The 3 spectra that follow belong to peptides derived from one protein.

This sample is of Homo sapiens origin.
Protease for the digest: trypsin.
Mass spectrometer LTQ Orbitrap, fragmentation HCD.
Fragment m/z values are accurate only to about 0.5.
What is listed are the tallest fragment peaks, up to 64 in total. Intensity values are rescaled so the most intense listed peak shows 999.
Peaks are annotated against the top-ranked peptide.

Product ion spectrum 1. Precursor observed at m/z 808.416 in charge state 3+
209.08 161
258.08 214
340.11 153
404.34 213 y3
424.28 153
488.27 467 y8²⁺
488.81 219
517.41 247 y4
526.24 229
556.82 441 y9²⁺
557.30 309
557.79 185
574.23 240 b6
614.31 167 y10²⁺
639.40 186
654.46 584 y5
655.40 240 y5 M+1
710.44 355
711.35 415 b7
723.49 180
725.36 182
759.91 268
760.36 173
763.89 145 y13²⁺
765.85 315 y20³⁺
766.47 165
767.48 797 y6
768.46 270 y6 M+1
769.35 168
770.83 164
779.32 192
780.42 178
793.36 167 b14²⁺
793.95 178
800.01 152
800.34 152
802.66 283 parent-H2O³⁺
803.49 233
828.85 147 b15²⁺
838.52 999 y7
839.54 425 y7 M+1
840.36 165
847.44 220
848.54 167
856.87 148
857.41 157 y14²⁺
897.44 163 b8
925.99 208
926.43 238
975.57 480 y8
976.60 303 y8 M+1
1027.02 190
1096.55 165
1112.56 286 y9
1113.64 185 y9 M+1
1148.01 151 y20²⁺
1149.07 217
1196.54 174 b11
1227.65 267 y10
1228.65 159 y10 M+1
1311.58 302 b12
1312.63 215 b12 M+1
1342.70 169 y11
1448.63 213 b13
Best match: KSGVSDHWALDDHHALHLTRK (prob. 99%)

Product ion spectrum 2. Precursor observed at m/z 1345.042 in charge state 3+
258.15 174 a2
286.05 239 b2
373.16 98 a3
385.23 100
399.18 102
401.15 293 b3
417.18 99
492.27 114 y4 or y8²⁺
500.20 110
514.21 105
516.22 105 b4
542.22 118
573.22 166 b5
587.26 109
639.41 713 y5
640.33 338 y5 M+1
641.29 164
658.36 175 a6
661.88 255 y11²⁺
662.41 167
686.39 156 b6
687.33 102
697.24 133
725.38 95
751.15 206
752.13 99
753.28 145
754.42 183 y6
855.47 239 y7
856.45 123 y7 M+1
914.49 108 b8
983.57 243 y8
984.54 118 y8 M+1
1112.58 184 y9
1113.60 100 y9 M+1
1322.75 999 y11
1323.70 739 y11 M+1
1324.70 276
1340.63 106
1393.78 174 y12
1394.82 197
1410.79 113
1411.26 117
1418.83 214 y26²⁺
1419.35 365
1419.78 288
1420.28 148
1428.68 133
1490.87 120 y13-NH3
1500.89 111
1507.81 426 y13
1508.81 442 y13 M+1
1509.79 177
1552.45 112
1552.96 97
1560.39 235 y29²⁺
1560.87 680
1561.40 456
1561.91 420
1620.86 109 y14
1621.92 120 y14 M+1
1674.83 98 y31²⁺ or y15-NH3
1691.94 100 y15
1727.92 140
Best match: VWDDGIIDPADTRLVLGLSFSAALNAPIEKTDFGIFR (prob. 99%)

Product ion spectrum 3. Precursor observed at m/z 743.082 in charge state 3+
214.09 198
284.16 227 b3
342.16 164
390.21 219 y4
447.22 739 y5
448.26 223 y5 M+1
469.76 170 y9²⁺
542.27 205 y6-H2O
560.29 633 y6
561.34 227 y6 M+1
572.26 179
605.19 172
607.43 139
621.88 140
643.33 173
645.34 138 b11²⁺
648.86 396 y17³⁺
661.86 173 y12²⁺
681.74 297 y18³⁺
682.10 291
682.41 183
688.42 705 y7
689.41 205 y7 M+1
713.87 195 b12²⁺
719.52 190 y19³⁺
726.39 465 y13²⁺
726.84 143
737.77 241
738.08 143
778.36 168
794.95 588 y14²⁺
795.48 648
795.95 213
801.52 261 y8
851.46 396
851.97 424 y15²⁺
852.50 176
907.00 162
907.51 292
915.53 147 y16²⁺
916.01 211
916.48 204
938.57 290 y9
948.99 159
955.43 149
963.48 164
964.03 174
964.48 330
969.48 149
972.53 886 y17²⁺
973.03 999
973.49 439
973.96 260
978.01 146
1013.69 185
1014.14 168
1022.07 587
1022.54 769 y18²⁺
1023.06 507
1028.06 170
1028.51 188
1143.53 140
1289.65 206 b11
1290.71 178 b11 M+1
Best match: ALVNQLHERVEHIKLGGGEK (prob. 99%)

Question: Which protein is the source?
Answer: Methylcrotonoyl-CoA carboxylase beta chain, mitochondrial (MCCC2, Q9HCC0).

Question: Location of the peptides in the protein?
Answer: ALVNQLHERVEHIKLGGGEK (51-70), KSGVSDHWALDDHHALHLTRK (269-289), VWDDGIIDPADTRLVLGLSFSAALNAPIEKTDFGIFR (526-562).

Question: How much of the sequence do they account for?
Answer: Of 563 residues, they cover 78 (14%).